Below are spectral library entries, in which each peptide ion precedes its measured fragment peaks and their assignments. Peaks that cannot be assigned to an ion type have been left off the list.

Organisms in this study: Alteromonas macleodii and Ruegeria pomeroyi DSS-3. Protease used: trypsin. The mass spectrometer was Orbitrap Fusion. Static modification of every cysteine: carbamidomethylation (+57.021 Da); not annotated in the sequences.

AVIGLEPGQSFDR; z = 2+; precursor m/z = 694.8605
171.1124	27	b2
175.1187	29	y1
283.1391	6	internal PGQ
284.1964	10	b3
300.1549	7	internal GLE
313.2218	5	a4
341.2189	15	b4
403.6913	8	y7++
413.2364	4	internal IGLE
426.3069	4	a5
454.3020	2	b5
524.2445	4	y4
709.3214	5	y6
789.3562	4	y7-NH3
806.3771	100	y7
917.4178	6	y8-H2O
935.4211	19	y8
1048.5026	7	y9
1105.5222	28	y10
1218.6140	11	y11
ID confidence: 99%